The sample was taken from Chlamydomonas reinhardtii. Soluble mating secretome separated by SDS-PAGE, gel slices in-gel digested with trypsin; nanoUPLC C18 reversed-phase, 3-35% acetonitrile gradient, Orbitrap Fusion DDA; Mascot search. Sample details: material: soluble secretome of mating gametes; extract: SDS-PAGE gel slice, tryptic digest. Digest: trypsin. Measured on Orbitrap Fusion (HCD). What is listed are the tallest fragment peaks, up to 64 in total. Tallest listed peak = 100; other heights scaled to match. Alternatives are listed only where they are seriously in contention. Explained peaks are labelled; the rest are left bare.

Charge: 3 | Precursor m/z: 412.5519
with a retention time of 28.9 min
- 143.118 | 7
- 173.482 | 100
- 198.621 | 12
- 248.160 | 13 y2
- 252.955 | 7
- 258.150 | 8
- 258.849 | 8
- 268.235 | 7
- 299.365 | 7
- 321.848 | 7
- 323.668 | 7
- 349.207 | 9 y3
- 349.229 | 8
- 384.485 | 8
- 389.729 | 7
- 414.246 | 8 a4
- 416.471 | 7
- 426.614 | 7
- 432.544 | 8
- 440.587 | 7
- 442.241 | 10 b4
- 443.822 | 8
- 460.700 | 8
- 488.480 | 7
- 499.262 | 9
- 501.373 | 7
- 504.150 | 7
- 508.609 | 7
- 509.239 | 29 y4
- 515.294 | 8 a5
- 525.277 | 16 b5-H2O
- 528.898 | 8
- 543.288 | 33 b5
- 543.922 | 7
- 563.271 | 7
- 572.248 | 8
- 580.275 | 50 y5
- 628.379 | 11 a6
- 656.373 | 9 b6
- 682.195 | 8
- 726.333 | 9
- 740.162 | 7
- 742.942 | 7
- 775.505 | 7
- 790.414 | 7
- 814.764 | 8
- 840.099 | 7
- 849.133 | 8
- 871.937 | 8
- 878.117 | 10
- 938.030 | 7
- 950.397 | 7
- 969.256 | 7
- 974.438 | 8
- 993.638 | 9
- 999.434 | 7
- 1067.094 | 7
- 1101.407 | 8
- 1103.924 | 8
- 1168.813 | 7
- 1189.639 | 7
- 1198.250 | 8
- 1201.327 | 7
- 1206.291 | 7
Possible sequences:
  ERGVTIAC[Carbamidomethyl]TTK, high
PTMs: carbamidomethylation on C8
Chemical formula: C50H90N16O18S
Monoisotopic mass: 1234.6340 Da
Error: -0.1 ppm
Matched intensity: 28%
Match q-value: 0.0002
Observed mass: 1234.634 Da
Order not shown by the fragments: E1-V4, T10-K11